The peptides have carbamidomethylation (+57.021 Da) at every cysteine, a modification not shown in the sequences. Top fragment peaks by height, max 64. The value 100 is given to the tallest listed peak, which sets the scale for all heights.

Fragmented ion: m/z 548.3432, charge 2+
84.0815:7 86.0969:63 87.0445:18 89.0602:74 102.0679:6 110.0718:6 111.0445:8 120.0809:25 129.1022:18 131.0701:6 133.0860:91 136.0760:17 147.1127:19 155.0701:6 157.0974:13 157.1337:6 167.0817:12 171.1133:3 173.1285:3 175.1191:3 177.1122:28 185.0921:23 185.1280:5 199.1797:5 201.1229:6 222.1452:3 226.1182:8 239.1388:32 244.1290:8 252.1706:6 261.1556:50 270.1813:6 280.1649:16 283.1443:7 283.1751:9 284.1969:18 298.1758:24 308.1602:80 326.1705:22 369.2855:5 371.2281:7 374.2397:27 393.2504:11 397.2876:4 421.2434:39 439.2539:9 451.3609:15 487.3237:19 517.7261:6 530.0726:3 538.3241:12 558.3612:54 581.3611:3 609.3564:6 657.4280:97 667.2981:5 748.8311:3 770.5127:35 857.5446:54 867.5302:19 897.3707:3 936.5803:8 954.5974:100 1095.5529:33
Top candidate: [+27.9949]-IPSIVALINK, probability 90%
Modifications: formylation on the N-terminus | Theoretical neutral mass: 1094.6699 Da | Share of listed intensity explained: 66% | Protein match: Phragmoplastin DRP1C (DRP1C, Q8LF21) | Protein positions: 300-309 | Organism: Arabidopsis thaliana | Measured neutral mass: 1094.672 Da
Marked peaks: 84.0815 [imm(K-17)], 86.0969 [imm(L/I)], 129.1022 [y(1)-18], 147.1127 [y(1)], 157.0974 [int. PS-28], 157.1337 [int. AL-28], 167.0817 [int. PS-18], 171.1133 [int. VA], 173.1285 [int. SI-28], 185.0921 [int. PS], 185.1280 [int. AL], 201.1229 [int. SI], 239.1388 [b(2)], 244.1290 [y(2)-17], 261.1556 [y(2)], 284.1969 [int. IVA], 298.1758 [a(3)], 308.1602 [b(3)-18], 326.1705 [b(3)], 371.2281 [int. SIVA], 374.2397 [y(3)], 421.2434 [b(4)-18], 439.2539 [b(4)], 487.3237 [y(4)], 538.3241 [b(5)], 558.3612 [y(5)], 581.3611 [a(6)], 609.3564 [b(6)], 657.4280 [y(6)], 770.5127 [y(7)], 857.5446 [y(8)], 936.5803 [y(9)-18], 954.5974 [y(9)]

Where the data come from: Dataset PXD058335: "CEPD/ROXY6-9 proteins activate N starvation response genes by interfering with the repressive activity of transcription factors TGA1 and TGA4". The sample is from Arabidopsis thaliana. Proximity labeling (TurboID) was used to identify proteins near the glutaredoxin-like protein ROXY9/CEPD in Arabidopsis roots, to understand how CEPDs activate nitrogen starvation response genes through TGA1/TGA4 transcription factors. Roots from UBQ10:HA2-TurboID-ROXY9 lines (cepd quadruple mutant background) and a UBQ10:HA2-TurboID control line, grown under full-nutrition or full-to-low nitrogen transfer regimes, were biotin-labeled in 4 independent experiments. Recorded for this sample: strain: Col-0; material: root; treatment: biotin 150 µM, 1 h; extract: streptavidin pull-down of biotinylated proteins. Enzyme: trypsin. Spectra were acquired on Q Exactive HF. Peaks come from MaxQuant's processed lists, in which most multiply charged fragments are given as 1+.